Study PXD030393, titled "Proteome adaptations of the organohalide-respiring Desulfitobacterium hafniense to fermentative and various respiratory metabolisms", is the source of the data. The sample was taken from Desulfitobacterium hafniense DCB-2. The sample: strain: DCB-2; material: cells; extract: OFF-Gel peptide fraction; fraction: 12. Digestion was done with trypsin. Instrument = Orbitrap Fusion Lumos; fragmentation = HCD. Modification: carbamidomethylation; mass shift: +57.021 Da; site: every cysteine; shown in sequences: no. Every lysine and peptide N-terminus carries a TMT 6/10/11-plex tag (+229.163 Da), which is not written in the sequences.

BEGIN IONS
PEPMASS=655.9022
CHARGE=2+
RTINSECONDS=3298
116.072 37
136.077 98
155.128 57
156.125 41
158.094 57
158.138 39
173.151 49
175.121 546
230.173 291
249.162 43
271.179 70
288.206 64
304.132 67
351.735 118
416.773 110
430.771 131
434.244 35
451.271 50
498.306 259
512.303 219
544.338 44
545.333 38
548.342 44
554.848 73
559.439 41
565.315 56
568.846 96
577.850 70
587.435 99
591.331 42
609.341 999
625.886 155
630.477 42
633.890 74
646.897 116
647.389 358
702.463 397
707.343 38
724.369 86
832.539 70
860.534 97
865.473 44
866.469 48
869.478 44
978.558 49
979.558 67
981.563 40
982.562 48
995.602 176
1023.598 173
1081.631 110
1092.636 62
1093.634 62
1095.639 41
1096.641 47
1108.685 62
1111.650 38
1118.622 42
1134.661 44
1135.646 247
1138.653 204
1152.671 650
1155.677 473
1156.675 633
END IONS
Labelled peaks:
| m/z | ion |
|---|---|
| 609.34 | y5 |
| 175.12 | y1 |
| 702.46 | b2 |
| 647.39 | precursor-NH3++ |
| 230.17 | cleaved tag |
| 512.30 | b5++ |
| 995.60 | a5 |
| 1023.60 | b5 |
| 430.77 | b4++ |
| 646.90 | precursor-H2O++ |
| 587.44 | b1 |
| 136.08 | immonium Y |
| 860.53 | b4 |
| 568.85 | b6++ |
| 724.37 | y6 |
| 832.54 | a4 |
| 271.18 | y2-NH3 |
| 288.21 | y2 |
| 158.09 | y1-NH3 |
| 451.27 | y3 |
| 591.33 | y5-H2O |
| 559.44 | a1 |
| 707.34 | y6-NH3 |
| 434.24 | y3-NH3 |
Candidate peptides:
1. KDGTYIR [firm, 98%]
Mods: only the fixed ones
Elemental formula: C53[13C]8H101N13[15N]2O16
Calculated mass: 1309.7760 Da
Bonds covered: 5 of 6
Taxon: Desulfitobacterium hafniense
Residues the ladder does not order: G3-T4